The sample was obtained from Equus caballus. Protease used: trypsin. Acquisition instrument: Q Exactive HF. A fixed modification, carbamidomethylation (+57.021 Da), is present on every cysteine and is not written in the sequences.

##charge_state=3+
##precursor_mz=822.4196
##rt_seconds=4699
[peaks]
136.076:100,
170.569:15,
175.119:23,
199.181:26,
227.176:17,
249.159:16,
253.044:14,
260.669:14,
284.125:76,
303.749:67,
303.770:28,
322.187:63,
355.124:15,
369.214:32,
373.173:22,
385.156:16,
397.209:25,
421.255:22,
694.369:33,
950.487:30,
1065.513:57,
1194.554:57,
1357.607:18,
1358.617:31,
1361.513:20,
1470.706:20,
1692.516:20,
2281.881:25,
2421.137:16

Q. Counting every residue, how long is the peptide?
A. 21 residues in total.

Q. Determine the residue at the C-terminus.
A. R (arginine).

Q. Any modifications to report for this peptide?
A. Negative.

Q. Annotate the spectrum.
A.
* 175.119 = y1 +R
* 322.187 = y2 +F
* 421.255 = y3 +V
* 694.369 = y5 +CL
* 950.487 = y7 +QQ
* 1065.513 = y8 +D
* 1194.554 = y9 +E
* 1357.607 = y10 +Y
* 1470.706 = y11 +L
* 227.176 = b2 +IL
* 199.181 = a2
* 284.125 = int. PAD
* 369.214 = int. SLPA
* 373.173 = int. LDGS
* 397.209 = int. LPAD
* 136.076 = imm Y

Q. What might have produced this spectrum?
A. ILDGSLPADILYEDQQCLVFR
Probability: 99%
Competing matches: nothing close